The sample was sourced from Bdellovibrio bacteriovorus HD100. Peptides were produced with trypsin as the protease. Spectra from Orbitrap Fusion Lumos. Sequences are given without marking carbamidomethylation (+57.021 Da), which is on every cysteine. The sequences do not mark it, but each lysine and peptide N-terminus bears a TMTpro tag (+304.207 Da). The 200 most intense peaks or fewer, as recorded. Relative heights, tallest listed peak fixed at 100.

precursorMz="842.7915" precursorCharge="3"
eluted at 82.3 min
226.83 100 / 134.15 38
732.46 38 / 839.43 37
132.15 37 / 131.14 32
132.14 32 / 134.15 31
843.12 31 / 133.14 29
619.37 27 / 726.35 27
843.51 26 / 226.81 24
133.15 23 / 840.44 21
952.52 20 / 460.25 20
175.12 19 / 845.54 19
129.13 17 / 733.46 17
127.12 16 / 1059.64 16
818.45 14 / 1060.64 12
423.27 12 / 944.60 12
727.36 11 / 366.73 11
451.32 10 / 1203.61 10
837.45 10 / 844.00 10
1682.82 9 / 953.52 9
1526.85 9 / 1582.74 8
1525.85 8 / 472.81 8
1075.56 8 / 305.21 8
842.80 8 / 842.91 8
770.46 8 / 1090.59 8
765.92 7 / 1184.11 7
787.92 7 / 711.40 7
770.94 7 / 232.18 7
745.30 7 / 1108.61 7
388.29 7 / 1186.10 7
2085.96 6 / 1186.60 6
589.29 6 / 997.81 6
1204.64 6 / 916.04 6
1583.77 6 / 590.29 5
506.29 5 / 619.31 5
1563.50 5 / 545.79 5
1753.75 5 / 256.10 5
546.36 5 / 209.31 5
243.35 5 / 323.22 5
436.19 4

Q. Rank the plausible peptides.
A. NSILLVDYTNHLIHEGVER - 0.99

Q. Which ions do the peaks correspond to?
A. [(175.12, "y1"), (460.25, "y4"), (589.29, "y5"), (726.35, "y6"), (839.43, "y7"), (952.52, "y8"), (1203.61, "y10"), (1582.74, "y13"), (506.29, "b2"), (619.37, "b3"), (732.46, "b4"), (845.54, "b5"), (944.60, "b6"), (1059.64, "b7"), (787.92, "b11^2"), (305.21, "cleaved tag"), (127.12, "tag reporter"), (129.13, "tag reporter"), (131.14, "tag reporter"), (132.14, "tag reporter"), (132.15, "tag reporter"), (133.14, "tag reporter"), (133.15, "tag reporter"), (134.15, "tag reporter"), (134.15, "tag reporter"), (733.46, "b4 M+1"), (840.44, "y7 M+1"), (953.52, "y8 M+1"), (1060.64, "b7 M+1")]

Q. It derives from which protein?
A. NolG efflux transporter (nolG, Q6MM46), residues 927 to 945.

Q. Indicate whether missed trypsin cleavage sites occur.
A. The peptide contains none.